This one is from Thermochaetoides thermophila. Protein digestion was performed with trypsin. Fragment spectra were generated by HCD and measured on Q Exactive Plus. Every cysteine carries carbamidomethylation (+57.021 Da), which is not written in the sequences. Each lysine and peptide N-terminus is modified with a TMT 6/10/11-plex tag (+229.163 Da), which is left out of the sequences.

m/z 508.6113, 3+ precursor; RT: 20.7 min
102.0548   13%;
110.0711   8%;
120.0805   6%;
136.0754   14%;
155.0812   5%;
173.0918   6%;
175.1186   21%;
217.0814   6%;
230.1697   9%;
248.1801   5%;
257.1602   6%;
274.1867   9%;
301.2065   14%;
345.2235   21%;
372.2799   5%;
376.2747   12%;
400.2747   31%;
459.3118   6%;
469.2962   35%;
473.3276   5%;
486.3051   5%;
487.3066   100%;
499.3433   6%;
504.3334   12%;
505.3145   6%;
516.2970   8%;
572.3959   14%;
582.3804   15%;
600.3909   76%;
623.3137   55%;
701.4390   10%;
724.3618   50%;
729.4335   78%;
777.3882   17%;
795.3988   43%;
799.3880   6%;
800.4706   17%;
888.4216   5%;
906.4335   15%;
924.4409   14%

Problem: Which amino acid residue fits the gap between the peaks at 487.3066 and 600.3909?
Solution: Peak-to-peak difference 113.0843; matches leucine or isoleucine (L/I), residue mass 113.0841.

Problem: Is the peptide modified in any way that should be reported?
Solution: No.

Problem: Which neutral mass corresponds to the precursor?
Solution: The m/z less the proton mass (1.00728), all multiplied by 3, is 1522.812 Da.

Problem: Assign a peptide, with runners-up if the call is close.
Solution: AVSLEATDYAVR
Reliability: near certain, 99%
Also possible: nothing close

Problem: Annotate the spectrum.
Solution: 175.1186 -> y1, 274.1867 -> y2, 345.2235 -> y3, 623.3137 -> y5, 724.3618 -> y6, 795.3988 -> y7, 924.4409 -> y8, 301.2065 -> b1, 400.2747 -> b2, 487.3066 -> b3, 600.3909 -> b4, 729.4335 -> b5, 800.4706 -> b6, 257.1602 -> y2-17, 777.3882 -> y7-18, 906.4335 -> y8-18, 469.2962 -> b3-18, 582.3804 -> b4-18, 372.2799 -> a2, 459.3118 -> a3, 572.3959 -> a4, 701.4390 -> a5, 155.0812 -> int. AT-18, 173.0918 -> int. AT, 217.0814 -> int. TD, 102.0548 -> imm E, 136.0754 -> imm Y, 230.1697 -> whole tag

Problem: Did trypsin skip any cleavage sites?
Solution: No.

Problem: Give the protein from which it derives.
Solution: Branched-chain-amino-acid aminotransferase (CTHT_0042870, G0SAN1, Chaetomium thermophilum), residues 224 to 235.

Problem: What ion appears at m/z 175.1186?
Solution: What appears at m/z 175.1186 is y1, namely the last residue (R), charge 1+.

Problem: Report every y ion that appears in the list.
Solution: y1, y2, y3, y5, y6, y7 and y8.